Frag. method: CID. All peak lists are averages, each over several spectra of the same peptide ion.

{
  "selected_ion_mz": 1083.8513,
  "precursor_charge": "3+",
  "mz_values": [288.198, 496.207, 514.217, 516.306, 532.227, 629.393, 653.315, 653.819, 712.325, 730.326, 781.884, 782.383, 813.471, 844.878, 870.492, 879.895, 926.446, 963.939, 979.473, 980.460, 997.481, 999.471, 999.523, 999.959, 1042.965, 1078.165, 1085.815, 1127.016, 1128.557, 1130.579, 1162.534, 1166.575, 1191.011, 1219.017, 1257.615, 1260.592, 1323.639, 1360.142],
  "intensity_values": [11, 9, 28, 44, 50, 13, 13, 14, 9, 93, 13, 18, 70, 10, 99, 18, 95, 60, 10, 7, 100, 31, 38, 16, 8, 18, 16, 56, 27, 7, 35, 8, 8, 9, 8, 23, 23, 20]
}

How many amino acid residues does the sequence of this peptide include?
Number of residues: 33.

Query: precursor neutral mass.
Mass (neutral) 3248.532 Da, computed as (m/z − 1.00728) × 3.

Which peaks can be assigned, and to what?
288.198 y2, 516.306 y4, 629.393 y5, 813.471 y7, 870.492 y8, 999.523 y9, 1257.615 y11, 879.895 y16(2+), 963.939 y18(2+), 1042.965 y20(2+), 1127.016 y22(2+), 1162.534 y23(2+), 1260.592 y25(2+), 532.227 b6, 730.326 b8, 926.446 b10, 997.481 b11, 1323.639 b15, 514.217 b6-H2O, 712.325 b8-H2O, 979.473 b11-H2O, 980.460 b11-NH3, 1078.165 precursor-NH3(3+)

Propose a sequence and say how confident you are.
ATNSSAPTPVAPASAPAAGDEEEEEGPSLDLLR (0.99)

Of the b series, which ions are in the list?
b6, b8, b10, b11 and b15.

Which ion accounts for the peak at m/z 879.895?
What appears at m/z 879.895 is y16(2+), namely the last 16 residues (AGDEEEEEGPSLDLLR), charge 2+.

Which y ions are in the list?
y2, y4, y5, y7, y8, y9, y11, y16, y18, y20, y22, y23 and y25.

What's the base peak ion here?
Identity of m/z 997.481: b11 - the first 11 residues (ATNSSAPTPVA), charge 1+.